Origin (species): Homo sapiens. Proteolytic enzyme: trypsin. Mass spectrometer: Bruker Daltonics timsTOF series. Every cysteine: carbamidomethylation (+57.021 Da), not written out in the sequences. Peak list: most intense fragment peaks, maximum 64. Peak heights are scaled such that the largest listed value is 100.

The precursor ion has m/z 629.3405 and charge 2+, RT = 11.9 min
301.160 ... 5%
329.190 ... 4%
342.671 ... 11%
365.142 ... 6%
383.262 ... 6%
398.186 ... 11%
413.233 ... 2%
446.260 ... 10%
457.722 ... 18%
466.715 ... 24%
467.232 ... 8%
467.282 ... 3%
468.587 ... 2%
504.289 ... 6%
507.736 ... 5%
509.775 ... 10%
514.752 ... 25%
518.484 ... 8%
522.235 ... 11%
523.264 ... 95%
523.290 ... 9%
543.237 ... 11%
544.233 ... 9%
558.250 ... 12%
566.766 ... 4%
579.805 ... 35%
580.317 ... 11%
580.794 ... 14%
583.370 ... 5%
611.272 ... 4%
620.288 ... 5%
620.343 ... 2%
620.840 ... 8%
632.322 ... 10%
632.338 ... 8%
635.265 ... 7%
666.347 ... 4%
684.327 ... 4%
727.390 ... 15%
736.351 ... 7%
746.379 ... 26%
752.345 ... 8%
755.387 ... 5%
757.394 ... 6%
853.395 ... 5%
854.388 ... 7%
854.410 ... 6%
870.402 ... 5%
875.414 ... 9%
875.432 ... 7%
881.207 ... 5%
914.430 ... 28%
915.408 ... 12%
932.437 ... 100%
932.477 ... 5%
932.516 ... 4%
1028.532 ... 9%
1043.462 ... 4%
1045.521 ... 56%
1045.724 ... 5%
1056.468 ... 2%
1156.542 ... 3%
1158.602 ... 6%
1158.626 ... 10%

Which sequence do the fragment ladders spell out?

Precursor (2+) at m/z 629.3405: neutral mass 1256.666 Da.

y ladder, starting at 19.018 for water plus a proton, read from the C-terminus:
y ion 632.338: +613.320 = residues left unassigned
y ion 746.379: +114.041 = N
y ion 875.414: +129.035 = E
y ion 932.437: +57.023 = G
y ion 1045.521: +113.084 = L/I
y ion 1158.602: +113.081 = L/I
How far from the last y ion to MH+? 99.07 = V

b series, N-terminal end first, starting from the mass of a proton (1.007):
b ion 383.262: +382.255 = residues left unassigned
b ion 755.387: +372.125 = residues left unassigned
Interval from the last b ion to the full peptide (MH+ less H2O): 484.28 = residues left unassigned

Joining the ladders at b 755.387 and y 632.338: 129.04 = E

That gives VLLGENE[484.28]; these steps do not settle the rest. Read L as L or I.

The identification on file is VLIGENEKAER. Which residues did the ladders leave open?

484.28 Da is KAER, whose residues add up to 484.276.
The peptide's calculated mass is 1256.672 Da.

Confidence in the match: 0.99
Matched peaks: 383.262 [b(4)+], 514.752 [y(9)-NH3++], 523.264 [y(9)++], 579.805 [y(10)++], 632.338 [y(5)+], 727.390 [a(7)+], 746.379 [y(6)+], 755.387 [b(7)+], 875.414 [y(7)+], 914.430 [y(8)-H2O+], 915.408 [y(8)-NH3+], 932.437 [y(8)+], 1045.521 [y(9)+], 1158.602 [y(10)+]